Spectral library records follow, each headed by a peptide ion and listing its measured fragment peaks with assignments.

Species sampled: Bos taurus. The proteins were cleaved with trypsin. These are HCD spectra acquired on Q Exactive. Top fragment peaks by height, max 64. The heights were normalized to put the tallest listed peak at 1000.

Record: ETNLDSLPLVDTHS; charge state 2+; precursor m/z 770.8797
<pre>
> 147.113 <309>
> 187.108 <284>
> 200.139 <81>
> 213.087 <128> [b2-H2O]
> 221.129 <77>
> 228.134 <88>
> 233.165 <560>
> 243.109 <103> [y2]
> 244.165 <116>
> 258.146 <75>
> 261.160 <305>
> 283.105 <79>
> 304.001 <82>
> 309.121 <120>
> 327.129 <272> [b3-H2O]
> 344.159 <122> [y3]
> 344.194 <109>
> 345.141 <165> [b3]
> 362.208 <152>
> 377.204 <330>
> 386.182 <93>
> 412.222 <167>
> 430.237 <99>
> 440.215 <160> [b4-H2O]
> 443.178 <85>
> 459.184 <199> [y4]
> 496.187 <123>
> 558.249 <90> [y5]
> 589.284 <603>
> 601.945 <177>
> 602.279 <114>
> 618.342 <80>
> 646.333 <111>
> 650.968 <103>
> 663.342 <96> [internal PLVDTH]
> 684.312 <86>
> 684.653 <188>
> 684.988 <126>
> 702.367 <95>
> 733.676 <186>
> 734.011 <134>
> 740.857 <205>
> 750.382 <97> [y7-H2O]
> 755.363 <106> [b7-H2O]
> 765.366 <128>
> 765.703 <154>
> 768.390 <1000> [y7]
> 798.373 <84>
> 803.415 <100>
> 832.399 <191>
> 833.888 <328>
> 881.476 <126> [y8]
> 902.417 <439>
> 919.423 <104>
> 941.935 <86>
> 945.478 <84>
> 968.503 <267> [y9]
> 968.955 <103>
> 975.948 <213>
> 1017.960 <101>
> 1026.476 <430>
> 1049.502 <77>
> 1083.532 <397> [y10]
> 1100.005 <87>
</pre>
P(correct): 99%

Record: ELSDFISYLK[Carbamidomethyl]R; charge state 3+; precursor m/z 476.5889
<pre>
> 141.066 <42>
> 147.113 <75>
> 156.076 <40>
> 157.061 <69>
> 175.072 <36>
> 175.119 <81> [y1]
> 175.630 <27>
> 183.149 <184>
> 197.128 <500>
> 199.181 <177>
> 201.123 <63>
> 203.066 <111>
> 211.143 <79>
> 215.139 <199> [a2]
> 223.108 <37>
> 225.123 <142> [b2-H2O]
> 227.175 <161>
> 233.165 <139>
> 235.107 <135>
> 261.162 <58>
> 261.197 <30>
> 262.139 <118>
> 263.102 <84>
> 268.164 <35>
> 303.971 <199>
> 304.015 <94>
> 304.130 <38>
> 307.678 <66>
> 312.117 <31>
> 312.155 <50> [b3-H2O]
> 314.864 <30>
> 318.695 <60> [y4^2]
> 329.681 <1000>
> 329.727 <44>
> 350.135 <179> [internal SDF]
> 353.574 <31>
> 360.233 <100> [y2]
> 362.211 <108> [y5^2]
> 365.201 <107>
> 403.703 <36>
> 418.752 <122> [y6^2]
> 427.183 <48> [b4-H2O]
> 448.219 <375>
> 457.236 <33>
> 473.321 <159> [y3]
> 478.299 <35>
> 492.289 <135> [y7^2]
> 512.252 <102>
> 549.800 <43> [y8^2]
> 550.301 <43> [y8^2 13C]
> 561.301 <186>
> 593.316 <116> [y9^2]
> 614.351 <288>
> 636.382 <179> [y4]
> 640.353 <47>
> 658.357 <694>
> 690.701 <88>
> 723.414 <849> [y5]
> 727.435 <146>
> 729.389 <96>
> 770.654 <35>
> 836.496 <150> [y6]
</pre>
P(correct): 90%